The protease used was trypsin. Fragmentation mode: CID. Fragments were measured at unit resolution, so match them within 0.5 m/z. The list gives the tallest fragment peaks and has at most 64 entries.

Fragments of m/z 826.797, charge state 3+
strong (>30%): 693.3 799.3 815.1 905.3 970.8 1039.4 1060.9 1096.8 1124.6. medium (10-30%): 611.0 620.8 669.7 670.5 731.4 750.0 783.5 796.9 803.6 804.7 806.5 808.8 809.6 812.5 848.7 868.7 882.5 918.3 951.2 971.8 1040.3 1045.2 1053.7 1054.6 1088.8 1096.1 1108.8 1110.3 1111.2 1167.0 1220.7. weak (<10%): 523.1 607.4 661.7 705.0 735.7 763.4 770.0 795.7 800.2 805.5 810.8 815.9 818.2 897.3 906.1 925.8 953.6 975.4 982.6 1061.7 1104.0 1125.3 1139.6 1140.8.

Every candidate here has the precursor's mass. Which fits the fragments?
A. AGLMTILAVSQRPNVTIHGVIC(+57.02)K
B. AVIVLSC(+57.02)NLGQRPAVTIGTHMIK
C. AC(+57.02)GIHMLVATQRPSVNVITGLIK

The answer is C, AC(+57.02)GIHMLVATQRPSVNVITGLIK. Series b and y, matched ions: 5 for A, 8 for B and 20 for C.

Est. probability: 0.99
Ions assigned: 1140.8 y11, 763.4 y14^2 +TQR, 799.3 y15^2 +A, 848.7 y16^2 +V, 905.3 y17^2 +L, 970.8 y18^2 +M, 1039.4 y19^2 +H, 693.3 y19^3, 1124.6 y21^2 +GI, 750.0 y21^3, 783.5 b7, 882.5 b8 +V, 953.6 b9 +A, 868.7 b16^2, 918.3 b17^2 +V, 1053.7 b20^2 +ITG, 1110.3 b21^2 +L, 1167.0 b22^2 +I